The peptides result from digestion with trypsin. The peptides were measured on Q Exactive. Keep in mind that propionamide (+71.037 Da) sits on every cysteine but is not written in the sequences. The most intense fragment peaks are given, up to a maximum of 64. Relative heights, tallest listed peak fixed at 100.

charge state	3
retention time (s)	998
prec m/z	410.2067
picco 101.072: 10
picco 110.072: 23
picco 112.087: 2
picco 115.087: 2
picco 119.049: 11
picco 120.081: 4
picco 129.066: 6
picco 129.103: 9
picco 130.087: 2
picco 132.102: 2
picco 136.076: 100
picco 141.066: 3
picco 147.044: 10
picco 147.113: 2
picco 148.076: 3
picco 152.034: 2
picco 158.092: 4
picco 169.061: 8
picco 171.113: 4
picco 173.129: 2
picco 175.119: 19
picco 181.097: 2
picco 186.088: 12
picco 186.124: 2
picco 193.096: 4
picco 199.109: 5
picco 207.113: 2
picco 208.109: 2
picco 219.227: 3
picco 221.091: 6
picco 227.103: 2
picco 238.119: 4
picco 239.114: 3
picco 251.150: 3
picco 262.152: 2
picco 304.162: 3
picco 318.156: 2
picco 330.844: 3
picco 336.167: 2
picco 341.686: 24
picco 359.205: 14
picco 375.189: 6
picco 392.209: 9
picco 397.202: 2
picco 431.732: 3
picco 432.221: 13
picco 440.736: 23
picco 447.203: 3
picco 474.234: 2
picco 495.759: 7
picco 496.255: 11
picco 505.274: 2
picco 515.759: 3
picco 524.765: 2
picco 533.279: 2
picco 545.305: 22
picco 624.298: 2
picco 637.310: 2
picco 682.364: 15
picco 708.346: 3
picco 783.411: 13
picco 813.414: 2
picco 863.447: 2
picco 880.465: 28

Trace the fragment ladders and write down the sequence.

The precursor appears at m/z 410.2067 with charge 3+; its neutral mass is 1227.598 Da.

The y-ion series, read from the C-terminus, with a start of 19.018 (water plus a proton):
y1 175.119: +156.101 = R
y2 304.162: +129.043 = E
y3 432.221: +128.059 = Q
y4 545.305: +113.084 = L/I
y5 682.364: +137.059 = H
y6 783.411: +101.047 = T
y7 880.465: +97.054 = P
The whole peptide (MH+) lies 348.14 above the last y ion, matching unidentified residues

That gives <348.14>PTHLQER; these steps do not settle the rest. Read L as L or I.

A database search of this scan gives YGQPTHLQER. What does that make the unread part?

Gap 348.14 -> YGQ (348.143)
The whole peptide comes to 1227.600 Da, against 1227.598 measured.

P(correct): 0.99
Labelled peaks: y1 at 175.119, y2 at 304.162, y3 at 432.221, y4 at 545.305, y5 at 682.364, y5++ at 341.686, y6 at 783.411, y6++ at 392.209, y7 at 880.465, y7++ at 440.736, y9++ at 533.279, b2 at 221.091, y1-NH3 at 158.092, y7-H2O++ at 431.732, y8-H2O++ at 495.759, y8-NH3++ at 496.255, y9-NH3++ at 524.765, a2 at 193.096, int. PT-CO at 171.113, int. PT-H2O at 181.097, int. GQ at 186.088, int. PT at 199.109, int. TH at 239.114, int. HL at 251.150, int. PTH-H2O at 318.156, int. PTH at 336.167, immonium Q at 101.072, immonium H at 110.072, immonium R-NH3 at 112.087, immonium Y at 136.076